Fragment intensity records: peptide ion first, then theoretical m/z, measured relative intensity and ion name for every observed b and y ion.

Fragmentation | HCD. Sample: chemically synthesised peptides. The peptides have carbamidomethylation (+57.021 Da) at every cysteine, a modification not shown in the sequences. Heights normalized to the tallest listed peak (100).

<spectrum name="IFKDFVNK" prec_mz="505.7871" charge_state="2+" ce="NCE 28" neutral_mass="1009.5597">
<mass_to_charge>147.113 261.156 360.224 375.713 449.245 504.282 507.293 622.320 651.350 750.414 864.461 897.483</mass_to_charge>
<ab>15 32 4 26 54 6 13 41 3 100 2 50</ab>
<label>"y1" "y2" "y3" "b6²⁺" "y7²⁺" "b4" "y4" "y5" "b5" "y6" "b7" "y7"</label>
</spectrum>

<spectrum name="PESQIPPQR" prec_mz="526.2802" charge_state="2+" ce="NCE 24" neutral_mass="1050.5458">
<mass_to_charge>175.119 227.103 314.135 400.230 442.193 497.283 555.277 610.367 652.330 738.426 825.458 877.441 954.500</mass_to_charge>
<ab>3 19 7 4 18 100 44 14 2 5 32 2 6</ab>
<label>"y1" "b2" "b3" "y3" "b4" "y4" "b5" "y5" "b6" "y6" "y7" "b8" "y8"</label>
</spectrum>

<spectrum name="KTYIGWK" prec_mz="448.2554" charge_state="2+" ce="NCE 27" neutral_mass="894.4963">
<mass_to_charge>147.113 230.150 333.192 375.203 390.214 393.213 503.298 506.297 563.319 666.361 749.398 767.409</mass_to_charge>
<ab>22 5 9 1 29 2 19 3 4 50 18 100</ab>
<label>"y1" "b2" "y2" "b6²⁺" "y3" "b3" "y4" "b4" "b5" "y5" "b6" "y6"</label>
</spectrum>

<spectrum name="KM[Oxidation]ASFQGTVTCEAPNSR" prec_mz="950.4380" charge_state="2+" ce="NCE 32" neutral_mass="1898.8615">
<mass_to_charge>175.119 262.151 276.138 347.175 376.194 434.207 473.247 544.284 581.275 673.326 709.334 833.357 934.405 966.471 1033.473 1134.521 1191.542 1319.601 1356.592 1427.629 1466.669 1553.701 1624.738</mass_to_charge>
<ab>9 6 17 6 4 11 63 44 6 13 7 22 61 6 33 22 100 39 4 4 26 20 28</ab>
<label>"y1" "y2" "b2" "b3" "y3" "b4" "y4" "y5" "b5" "y6" "b6" "y7" "y8" "b9" "y9" "y10" "y11" "y12" "b12" "b13" "y13" "y14" "y15"</label>
</spectrum>

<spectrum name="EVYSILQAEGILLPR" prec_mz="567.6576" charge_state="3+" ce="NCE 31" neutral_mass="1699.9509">
<mass_to_charge>175.119 229.118 272.172 385.256 479.214 498.340 592.298 611.424 668.445 705.382 797.488 868.525 996.584 1109.668</mass_to_charge>
<ab>13 16 43 40 12 100 12 24 88 11 35 37 14 11</ab>
<label>"y1" "b2" "y2" "y3" "b4" "y4" "b5" "y5" "y6" "b6" "y7" "y8" "y9" "y10"</label>
</spectrum>

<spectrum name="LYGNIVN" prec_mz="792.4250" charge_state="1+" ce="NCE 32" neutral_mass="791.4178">
<mass_to_charge>133.061 232.129 277.155 334.176 345.213 448.219 516.278 561.303 660.372</mass_to_charge>
<ab>6 16 50 16 12 100 55 53 9</ab>
<label>"y1" "y2" "b2" "b3" "y3" "b4" "y5" "b5" "b6"</label>
</spectrum>

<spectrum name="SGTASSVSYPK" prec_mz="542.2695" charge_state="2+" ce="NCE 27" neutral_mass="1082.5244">
<mass_to_charge>145.061 147.113 244.166 246.108 317.146 404.178 407.229 419.719 470.243 494.261 498.753 593.329 677.310 680.361 767.393 838.430 840.373 939.478 996.500</mass_to_charge>
<ab>7 4 46 33 8 5 12 2 12 17 1 16 1 39 100 55 1 10 2</ab>
<label>"b2" "y1" "y2" "b3" "b4" "b5" "y3" "y8²⁺" "y9²⁺" "y4" "y10²⁺" "y5" "b8" "y6" "y7" "y8" "b9" "y9" "y10"</label>
</spectrum>

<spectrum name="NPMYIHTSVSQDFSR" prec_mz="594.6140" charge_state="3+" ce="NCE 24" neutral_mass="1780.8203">
<mass_to_charge>175.119 212.103 262.151 343.143 370.172 378.679 409.219 429.202 513.746 524.246 582.276 629.798 638.818 652.305 720.349 739.337 785.870 804.362 834.396 838.405 925.437 1026.485</mass_to_charge>
<ab>5 25 5 25 25 5 25 15 5 55 35 5 35 40 100 95 95 5 35 30 30 30</ab>
<label>"y1" "b2" "y2" "b3" "y6²⁺" "b6²⁺" "y3" "b7²⁺" "y9²⁺" "y4" "y10²⁺" "b11²⁺" "y11²⁺" "y5" "y12²⁺" "y6" "y13²⁺" "b14²⁺" "y14²⁺" "y7" "y8" "y9"</label>
</spectrum>

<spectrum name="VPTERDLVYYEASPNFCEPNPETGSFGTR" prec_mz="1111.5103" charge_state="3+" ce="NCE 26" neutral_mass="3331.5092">
<mass_to_charge>175.119 276.167 333.188 476.230 480.257 537.285 567.289 581.778 618.817 624.310 646.299 683.338 698.347 718.856 725.358 762.372 799.849 811.431 854.400 867.920 905.397 910.499 941.455 948.913 951.453 984.431 1021.470 1065.496 1073.563 1085.991 1130.484 1162.549 1191.539 1212.016 1236.626 1291.591 1365.668 1436.706 1451.622 1523.738 1568.701 1598.690 1712.733 1734.833 1809.786 1881.902 1896.818</mass_to_charge>
<ab>3 2 11 12 6 2 6 21 3 18 4 15 4 11 16 6 1 13 3 4 80 31 8 17 60 3 4 6 23 10 3 100 5 1 15 22 16 19 21 43 1 6 4 3 10 1 3</ab>
<label>"y1" "y2" "y3" "y9²⁺" "y4" "b9²⁺" "y5" "y11²⁺" "b10²⁺" "y6" "y12²⁺" "b11²⁺" "b6" "b12²⁺" "y7" "b13²⁺" "y14²⁺" "b7" "y8" "b15²⁺" "y16²⁺" "b8" "b16²⁺" "y17²⁺" "y9" "y18²⁺" "b17²⁺" "y10" "b9" "b18²⁺" "y20²⁺" "y11" "b20²⁺" "y21²⁺" "b10" "y12" "b11" "b12" "y13" "b13" "y27²⁺" "y14" "y15" "b15" "y16" "b16" "y17"</label>
</spectrum>

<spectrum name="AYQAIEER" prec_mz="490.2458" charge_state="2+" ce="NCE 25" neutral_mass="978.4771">
<mass_to_charge>175.119 235.108 273.648 304.162 363.166 373.196 433.204 434.203 454.727 546.288 547.287 617.325 745.384 908.447</mass_to_charge>
<ab>6 41 4 18 33 28 35 22 13 39 10 100 77 1</ab>
<label>"y1" "b2" "y4²⁺" "y2" "b3" "y6²⁺" "y3" "b4" "y7²⁺" "y4" "b5" "y5" "y6" "y7"</label>
</spectrum>

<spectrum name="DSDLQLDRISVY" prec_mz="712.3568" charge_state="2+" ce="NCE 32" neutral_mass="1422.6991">
<mass_to_charge>182.081 203.066 281.150 318.093 368.182 431.177 472.228 559.236 572.286 637.367 672.320 752.394 865.478 943.448 993.536 1056.532 1106.620 1143.564 1221.647 1242.632</mass_to_charge>
<ab>48 17 21 99 4 27 9 11 4 21 5 46 100 42 89 18 19 49 8 21</ab>
<label>"y1" "b2" "y2" "b3" "y3" "b4" "b8²⁺" "b5" "b10²⁺" "y5" "b6" "y6" "y7" "b8" "y8" "b9" "y9" "b10" "y10" "b11"</label>
</spectrum>

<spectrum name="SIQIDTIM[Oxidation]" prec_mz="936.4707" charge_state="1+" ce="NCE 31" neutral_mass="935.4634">
<mass_to_charge>166.053 201.123 279.137 329.182 380.185 442.266 495.212 557.293 608.296 658.341 736.355 771.425</mass_to_charge>
<ab>38 26 27 100 8 18 7 6 6 13 2 2</ab>
<label>"y1" "b2" "y2" "b3" "y3" "b4" "y4" "b5" "y5" "b6" "y6" "b7"</label>
</spectrum>